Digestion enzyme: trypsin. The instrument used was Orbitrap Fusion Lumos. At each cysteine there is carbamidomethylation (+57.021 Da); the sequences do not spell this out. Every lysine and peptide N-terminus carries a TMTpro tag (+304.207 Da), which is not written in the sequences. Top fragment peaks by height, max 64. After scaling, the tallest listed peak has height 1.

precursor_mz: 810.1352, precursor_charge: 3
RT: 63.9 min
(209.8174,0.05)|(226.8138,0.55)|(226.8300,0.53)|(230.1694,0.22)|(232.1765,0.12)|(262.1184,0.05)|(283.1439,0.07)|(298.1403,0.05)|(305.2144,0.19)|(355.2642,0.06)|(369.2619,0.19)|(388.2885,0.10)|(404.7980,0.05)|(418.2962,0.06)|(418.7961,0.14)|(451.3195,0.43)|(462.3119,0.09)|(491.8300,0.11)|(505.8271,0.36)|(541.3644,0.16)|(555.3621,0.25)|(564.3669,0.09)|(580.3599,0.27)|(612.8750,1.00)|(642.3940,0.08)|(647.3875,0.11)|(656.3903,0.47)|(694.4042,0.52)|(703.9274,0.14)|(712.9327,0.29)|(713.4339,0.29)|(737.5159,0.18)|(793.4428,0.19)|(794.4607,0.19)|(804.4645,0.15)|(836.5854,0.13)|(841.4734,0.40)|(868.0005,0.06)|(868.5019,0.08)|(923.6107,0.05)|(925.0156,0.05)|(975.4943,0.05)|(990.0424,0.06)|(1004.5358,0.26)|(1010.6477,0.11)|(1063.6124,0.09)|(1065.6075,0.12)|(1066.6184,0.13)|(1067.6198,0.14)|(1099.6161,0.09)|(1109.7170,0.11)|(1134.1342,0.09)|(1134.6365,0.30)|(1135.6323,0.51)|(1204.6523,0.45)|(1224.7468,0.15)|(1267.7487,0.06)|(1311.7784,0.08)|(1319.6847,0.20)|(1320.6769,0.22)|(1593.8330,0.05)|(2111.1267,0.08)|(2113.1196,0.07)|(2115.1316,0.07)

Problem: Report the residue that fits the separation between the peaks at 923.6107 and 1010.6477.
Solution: The peaks are 87.0370 apart, matching serine (S) with residue mass 87.0320.

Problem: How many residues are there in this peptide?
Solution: Residues: 13.

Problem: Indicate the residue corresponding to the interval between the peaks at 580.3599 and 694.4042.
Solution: The peaks are 114.0443 apart, matching asparagine (N) with residue mass 114.0429.

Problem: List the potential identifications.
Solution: {"KVSSVN(+0.98)SIYFNEK": "99%"}

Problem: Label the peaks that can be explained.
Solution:
451.3195  y1+
580.3599  y2+
694.4042  y3+
841.4734  y4+
1004.5358  y5+
1204.6523  y7+
1319.6847  y8+
737.5159  b1+
369.2619  b1++
836.5854  b2+
418.7961  b2++
923.6107  b3+
462.3119  b3++
1010.6477  b4+
505.8271  b4++
1109.7170  b5+
555.3621  b5++
1224.7468  b6+
612.8750  b6++
1311.7784  b7+
656.3903  b7++
712.9327  b8++
794.4607  b9++
868.0005  b10++
925.0156  b11++
1099.6161  y6-H2O+
647.3875  b7-H2O++
703.9274  b8-H2O++
804.4645  parent-NH3+++
262.1184  internal-FN
305.2144  intact tag
713.4339  b8++ M+1
868.5019  b10++ M+1
1320.6769  y8+ M+1

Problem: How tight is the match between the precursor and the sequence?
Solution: Error +0.3 ppm vs. calculated m/z 810.1350.

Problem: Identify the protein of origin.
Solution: Similar to cell wall-associated protein wapA (Bd0109, Q6MRH5), residues 420 to 432.